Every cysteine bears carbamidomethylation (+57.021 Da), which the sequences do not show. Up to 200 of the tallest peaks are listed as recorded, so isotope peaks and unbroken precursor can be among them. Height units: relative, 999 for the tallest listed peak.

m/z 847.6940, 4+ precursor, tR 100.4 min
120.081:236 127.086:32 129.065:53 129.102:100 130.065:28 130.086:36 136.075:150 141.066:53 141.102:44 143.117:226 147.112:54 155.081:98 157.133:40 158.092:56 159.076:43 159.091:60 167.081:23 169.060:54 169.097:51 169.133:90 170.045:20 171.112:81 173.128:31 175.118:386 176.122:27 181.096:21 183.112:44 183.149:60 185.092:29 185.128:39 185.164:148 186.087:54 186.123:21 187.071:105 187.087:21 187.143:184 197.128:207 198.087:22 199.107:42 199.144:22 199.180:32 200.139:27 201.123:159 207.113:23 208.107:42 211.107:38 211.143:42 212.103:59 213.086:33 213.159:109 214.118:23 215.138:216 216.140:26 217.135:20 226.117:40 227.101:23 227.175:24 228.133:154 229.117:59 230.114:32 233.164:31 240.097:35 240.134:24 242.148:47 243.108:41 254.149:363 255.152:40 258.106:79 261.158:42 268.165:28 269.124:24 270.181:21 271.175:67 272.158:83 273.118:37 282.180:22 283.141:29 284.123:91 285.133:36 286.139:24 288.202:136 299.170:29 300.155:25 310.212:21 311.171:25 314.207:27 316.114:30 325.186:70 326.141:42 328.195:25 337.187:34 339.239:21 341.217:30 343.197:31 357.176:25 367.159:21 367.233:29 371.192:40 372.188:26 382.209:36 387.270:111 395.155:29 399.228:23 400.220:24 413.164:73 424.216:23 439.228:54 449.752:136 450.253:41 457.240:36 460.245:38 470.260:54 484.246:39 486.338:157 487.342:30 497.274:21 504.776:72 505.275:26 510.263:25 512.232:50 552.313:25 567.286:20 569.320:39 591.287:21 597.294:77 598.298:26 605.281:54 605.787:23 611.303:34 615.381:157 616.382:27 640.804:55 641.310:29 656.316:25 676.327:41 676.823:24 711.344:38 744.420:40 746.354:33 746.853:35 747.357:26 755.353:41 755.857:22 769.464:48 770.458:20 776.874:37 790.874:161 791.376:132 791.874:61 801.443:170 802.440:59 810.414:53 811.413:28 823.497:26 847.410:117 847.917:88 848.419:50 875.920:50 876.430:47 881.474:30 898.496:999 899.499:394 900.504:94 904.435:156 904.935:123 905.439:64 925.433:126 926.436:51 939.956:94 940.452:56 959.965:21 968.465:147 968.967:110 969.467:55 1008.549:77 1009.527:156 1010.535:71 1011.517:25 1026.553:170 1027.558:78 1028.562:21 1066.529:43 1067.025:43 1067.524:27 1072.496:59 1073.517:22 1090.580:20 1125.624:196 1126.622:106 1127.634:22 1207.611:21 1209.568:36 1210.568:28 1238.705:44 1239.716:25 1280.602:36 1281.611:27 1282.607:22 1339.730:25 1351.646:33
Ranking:
- SSTLAHNVDFHAATGALGGAGLTLVQPGEEVVLR - 0.99
Modified residues: none
Chemical formula: C148H239N43O48
Calculated monoisotopic mass: 3386.7583 Da
Bonds covered: 25 of 33
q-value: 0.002
Matched peaks: 120.081 is imm F; 127.086 is internal PG-CO; 129.065 is internal GA; 141.066 is internal TG-H2O; 143.117 is internal LG-CO; 155.081 is internal PG; 157.133 is internal LA-CO; 158.092 is y1-NH3; 159.076 is internal TG; 169.060 is internal GE-H2O; 171.112 is internal LG; 175.118 is y1; 176.122 is y1 isotope; 185.128 is internal LA; 185.164 is internal LV-CO; 186.087 is internal GGA; 186.123 is internal NV-CO; 187.071 is internal GE; 187.143 is internal TL-CO; 197.128 is internal TL-H2O; 199.144 is internal VV; 200.139 is internal VQ-CO; 201.123 is internal EV-CO; 211.107 is internal EV-H2O; 212.103 is internal ATG-H2O; 213.159 is internal LV; 214.118 is internal NV; 215.138 is internal TL; 216.140 is internal TL isotope; 226.117 is internal QP; 228.133 is internal VQ; 229.117 is internal EV; 230.114 is internal ATG; 242.148 is internal GAL; 243.108 is internal GGAG; 254.149 is internal GLT-H2O; 255.152 is internal GLT-H2O isotope; 258.106 is b3-H2O; 271.175 is y2-NH3; 272.158 is internal GLT; 283.141 is internal QPG; 284.123 is internal PGE; 285.133 is internal FH; 288.202 is y2; 299.170 is internal GALG; 314.207 is internal TLV; 316.114 is internal GEE; 325.186 is internal VQP; 341.217 is internal LVQ; 343.197 is internal TGAL; 371.192 is b4-H2O; 382.209 is internal VQPG; 387.270 is y3; 413.164 is internal PGEE; 449.752 is y8++; 450.253 is y8++ isotope; 486.338 is y4; 487.342 is y4 isotope; 504.776 is y9-H2O++; 505.275 is y9-H2O++ isotope; 512.232 is internal PGEEV; 597.294 is b6; 598.298 is b6 isotope; 605.281 is b11++; 605.787 is b11++ isotope; 611.303 is internal PGEEVV; 615.381 is y5; 616.382 is y5 isotope; 640.804 is b12++; 641.310 is b12++ isotope; 676.327 is b13++; 676.823 is b13++ isotope; 711.344 is b7; 744.420 is y6; 746.354 is b15-H2O++; 746.853 is b15-H2O++ isotope; 747.357 is b15-H2O++ 2nd isotope; 755.353 is b15++; 755.857 is b15++ isotope; 790.874 is b16++; 791.376 is b16++ isotope; 791.874 is b16++ 2nd isotope; 801.443 is y7; 802.440 is y7 isotope; 810.414 is b8; 811.413 is b8 isotope; 875.920 is b18++; 876.430 is b18++ isotope; 881.474 is y8-NH3; 898.496 is y8; 899.499 is y8 isotope; 900.504 is y8 2nd isotope; 904.435 is b19++; 904.935 is b19++ isotope; 905.439 is b19++ 2nd isotope; 925.433 is b9; 926.436 is b9 isotope; 939.956 is b20++; 940.452 is b20++ isotope; 959.965 is b21-NH3++; 968.465 is b21++; 968.967 is b21++ isotope; 969.467 is b21++ 2nd isotope; 1008.549 is y9-H2O; 1009.527 is y9-NH3; 1010.535 is y9-NH3 isotope; 1026.553 is y9; 1027.558 is y9 isotope; 1028.562 is y9 2nd isotope; 1066.529 is b23-H2O++; 1067.025 is b23-H2O++ isotope; 1067.524 is b23-H2O++ 2nd isotope; 1072.496 is b10; 1125.624 is y10; 1126.622 is y10 isotope; 1127.634 is y10 2nd isotope; 1209.568 is b11; 1210.568 is b11 isotope; 1238.705 is y11; 1239.716 is y11 isotope; 1280.602 is b12; 1281.611 is b12 isotope; 1282.607 is b12 2nd isotope; 1351.646 is b13

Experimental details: Recorded for this sample: organism: wastewater treatment plant microbial community; extract: total protein, tryptic peptides. Digestion enzyme: trypsin. Setup: Q Exactive Plus, HCD.